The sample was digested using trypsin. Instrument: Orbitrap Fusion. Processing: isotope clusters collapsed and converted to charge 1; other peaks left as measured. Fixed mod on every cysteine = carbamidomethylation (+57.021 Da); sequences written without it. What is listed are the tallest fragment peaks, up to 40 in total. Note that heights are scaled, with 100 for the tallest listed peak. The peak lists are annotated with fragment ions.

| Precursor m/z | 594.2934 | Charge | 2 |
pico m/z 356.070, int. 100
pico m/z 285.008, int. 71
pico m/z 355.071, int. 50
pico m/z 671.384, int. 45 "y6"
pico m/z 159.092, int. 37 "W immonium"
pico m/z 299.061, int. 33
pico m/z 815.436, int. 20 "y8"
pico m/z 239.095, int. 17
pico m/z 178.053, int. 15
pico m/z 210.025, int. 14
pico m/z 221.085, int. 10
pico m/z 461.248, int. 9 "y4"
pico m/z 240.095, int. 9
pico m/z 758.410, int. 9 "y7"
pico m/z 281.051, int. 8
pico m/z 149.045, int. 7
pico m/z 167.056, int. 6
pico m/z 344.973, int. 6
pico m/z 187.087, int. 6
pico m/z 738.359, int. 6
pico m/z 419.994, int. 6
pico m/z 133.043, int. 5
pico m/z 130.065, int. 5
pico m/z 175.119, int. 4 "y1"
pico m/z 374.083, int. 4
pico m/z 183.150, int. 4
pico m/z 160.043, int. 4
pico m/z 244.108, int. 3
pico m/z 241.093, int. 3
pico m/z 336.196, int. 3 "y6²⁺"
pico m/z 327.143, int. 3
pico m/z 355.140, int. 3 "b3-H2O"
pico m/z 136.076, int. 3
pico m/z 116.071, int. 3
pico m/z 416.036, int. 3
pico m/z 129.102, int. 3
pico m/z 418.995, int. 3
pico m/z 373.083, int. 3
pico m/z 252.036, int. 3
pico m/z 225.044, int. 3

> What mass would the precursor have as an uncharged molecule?
Computed: 1186.572 Da. Method: (m/z − 1.00728) × 2.

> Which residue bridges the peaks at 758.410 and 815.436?
The gap comes to 57.026. The residue that fits is glycine (G), residue mass 57.021.

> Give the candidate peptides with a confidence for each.
EGWGSPIANTR (confident)

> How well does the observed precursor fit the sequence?
With a calculated m/z of 594.2938, the error comes to -0.7 ppm.

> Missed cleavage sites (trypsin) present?
The peptide contains none.

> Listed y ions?
y1, y4, y6, y7 and y8.

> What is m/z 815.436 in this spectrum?
That peak, m/z 815.436, is y8: the last 8 residues (GSPIANTR), charge 1+.